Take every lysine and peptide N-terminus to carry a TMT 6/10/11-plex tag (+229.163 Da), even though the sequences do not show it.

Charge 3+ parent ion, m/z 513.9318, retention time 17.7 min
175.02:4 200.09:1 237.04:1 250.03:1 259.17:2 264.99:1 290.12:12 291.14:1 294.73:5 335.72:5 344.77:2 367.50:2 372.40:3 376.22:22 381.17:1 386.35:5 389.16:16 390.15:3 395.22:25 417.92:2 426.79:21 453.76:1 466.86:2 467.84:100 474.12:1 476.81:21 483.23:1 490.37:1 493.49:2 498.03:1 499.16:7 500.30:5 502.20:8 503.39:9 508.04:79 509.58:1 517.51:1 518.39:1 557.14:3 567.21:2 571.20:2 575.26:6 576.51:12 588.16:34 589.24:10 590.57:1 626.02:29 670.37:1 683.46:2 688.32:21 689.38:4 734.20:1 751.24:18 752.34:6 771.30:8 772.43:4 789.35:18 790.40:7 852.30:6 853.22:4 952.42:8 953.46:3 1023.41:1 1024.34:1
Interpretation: DETLTYAQVDR - 0.99
PTMs: only the fixed ones
Monoisotopic mass: 1538.7779 Da
Error: -2.8 ppm
Backbone bonds with an ion: 8 of 10
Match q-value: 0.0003
From protein: Long-chain fatty acid transport protein 2 (SLC27A2, O14975)
Precursor neutral mass: 1538.774 Da
Residues whose order the peaks leave open: D1-T3
Fragment matches: 175.02 -> y(1), 259.17 -> y(4)++, 290.12 -> y(2), 294.73 -> y(5)++, 376.22 -> y(6)++, 389.16 -> y(3), 390.15 -> y(3) isotope, 395.22 -> b(5)++, 426.79 -> y(7)++, 467.84 -> b(6)-H2O++, 476.81 -> b(6)++, 499.16 -> y(4)-H2O, 503.39 -> b(7)-H2O++, 508.04 -> precursor-H2O+++, 557.14 -> b(3)-H2O, 571.20 -> y(5)-NH3, 575.26 -> b(3), 576.51 -> b(8)++, 588.16 -> y(5), 589.24 -> y(5) isotope, 626.02 -> b(9)++, 683.46 -> b(10)++, 688.32 -> b(4), 689.38 -> b(4) isotope, 751.24 -> y(6), 752.34 -> y(6) isotope, 771.30 -> b(5)-H2O, 772.43 -> b(5)-H2O isotope, 789.35 -> b(5), 790.40 -> b(5) isotope, 852.30 -> y(7), 853.22 -> y(7) isotope, 952.42 -> b(6), 953.46 -> b(6) isotope

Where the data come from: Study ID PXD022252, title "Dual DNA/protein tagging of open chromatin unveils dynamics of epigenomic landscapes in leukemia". Species sampled: Homo sapiens. Recorded for this sample: material: nuclear lysate; extract: streptavidin enrichment of biotin-tagged chromatin proteins. Proteolytic enzyme: trypsin. The mass spectrometer used was LTQ Orbitrap, with CID as the fragmentation method. Expect fragment mass errors of up to 0.5 m/z.